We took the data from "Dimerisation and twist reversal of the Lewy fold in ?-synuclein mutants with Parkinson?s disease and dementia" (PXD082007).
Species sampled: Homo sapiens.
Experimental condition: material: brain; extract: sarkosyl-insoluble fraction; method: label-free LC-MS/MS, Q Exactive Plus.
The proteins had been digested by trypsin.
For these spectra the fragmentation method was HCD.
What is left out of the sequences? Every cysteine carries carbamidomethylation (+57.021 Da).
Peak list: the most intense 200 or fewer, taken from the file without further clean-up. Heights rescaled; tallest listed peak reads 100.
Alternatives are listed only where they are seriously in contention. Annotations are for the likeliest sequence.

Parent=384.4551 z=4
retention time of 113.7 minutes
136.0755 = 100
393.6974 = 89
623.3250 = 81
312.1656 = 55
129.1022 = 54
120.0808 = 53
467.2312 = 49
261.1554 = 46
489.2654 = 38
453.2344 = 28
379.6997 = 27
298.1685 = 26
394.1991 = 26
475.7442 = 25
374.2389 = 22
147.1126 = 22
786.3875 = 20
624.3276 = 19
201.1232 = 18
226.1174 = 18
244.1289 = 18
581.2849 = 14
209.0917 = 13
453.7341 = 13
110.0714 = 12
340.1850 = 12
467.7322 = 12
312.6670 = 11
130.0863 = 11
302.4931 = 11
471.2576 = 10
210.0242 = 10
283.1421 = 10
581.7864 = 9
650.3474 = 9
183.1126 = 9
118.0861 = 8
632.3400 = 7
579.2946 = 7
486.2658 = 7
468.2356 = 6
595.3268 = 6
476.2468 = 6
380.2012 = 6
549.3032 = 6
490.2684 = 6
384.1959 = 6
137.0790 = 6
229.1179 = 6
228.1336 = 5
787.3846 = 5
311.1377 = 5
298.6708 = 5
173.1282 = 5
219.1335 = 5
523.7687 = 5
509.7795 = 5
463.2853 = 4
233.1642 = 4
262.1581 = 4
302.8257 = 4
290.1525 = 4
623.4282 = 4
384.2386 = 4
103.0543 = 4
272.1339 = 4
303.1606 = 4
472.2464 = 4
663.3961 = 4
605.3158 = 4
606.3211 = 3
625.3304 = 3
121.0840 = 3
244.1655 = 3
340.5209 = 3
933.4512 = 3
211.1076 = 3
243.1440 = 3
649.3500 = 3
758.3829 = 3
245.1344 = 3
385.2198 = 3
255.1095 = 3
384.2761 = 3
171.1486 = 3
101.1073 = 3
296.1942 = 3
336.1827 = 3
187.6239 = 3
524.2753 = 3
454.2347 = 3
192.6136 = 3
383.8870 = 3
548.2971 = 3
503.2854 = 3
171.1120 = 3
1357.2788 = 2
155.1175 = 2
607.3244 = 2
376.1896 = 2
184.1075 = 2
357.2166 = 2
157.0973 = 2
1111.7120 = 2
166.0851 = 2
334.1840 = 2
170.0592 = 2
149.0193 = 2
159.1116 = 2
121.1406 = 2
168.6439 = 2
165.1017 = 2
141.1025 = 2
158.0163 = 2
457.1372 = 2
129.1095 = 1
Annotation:
101.1073: Imm-K
110.0714: Imm-H
120.0808: Imm-F
121.0840: Imm-F iso1
129.1022: y1-H2O
130.0863: y1-NH3
136.0755: Imm-Y
137.0790: Imm-Y iso1
147.1126: y1
184.1075: b3-H2O 2+
187.6239: y3 2+
201.1232: int ID-CO
228.1336: int LN
229.1179: int ID
243.1440: y2-H2O
244.1289: y2-NH3
245.1344: y2-NH3 iso1
255.1095: b2-NH3
261.1554: y2
262.1581: y2 iso1
272.1339: b2
283.1421: int YF-CO
311.1377: int YF
312.1656: b5 2+
312.6670: b5 2+ iso1
357.2166: y3-NH3
374.2389: y3
393.6974: b6 2+
394.1991: b6 2+ iso1
467.2312: b7 2+
467.7322: b7 2+ iso1
468.2356: b7 2+ iso2
471.2576: y4-H2O
486.2658: b4
489.2654: y4
490.2684: y4 iso1
523.7687: b8 2+
524.2753: b8 2+ iso1
581.2849: b9 2+
581.7864: b9 2+ iso1
595.3268: a5
605.3158: b5-H2O
623.3250: b5
624.3276: b5 iso1
625.3304: b5 iso2
632.3400: y10 2+
786.3875: b6
787.3846: b6 iso1
933.4512: b7
Sequence: DRITHYFIDLNK (confidence 0.99)
Chemical formula: C70H107N19O20 | Error: -1.7 ppm | Intensity explained: 70% | Cleavages seen: 9 of 11 | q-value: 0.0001 | Source protein: Phytanoyl-CoA hydroxylase-interacting protein-like (PHYHIPL, Q96FC7) | Measured neutral mass: 1533.791 Da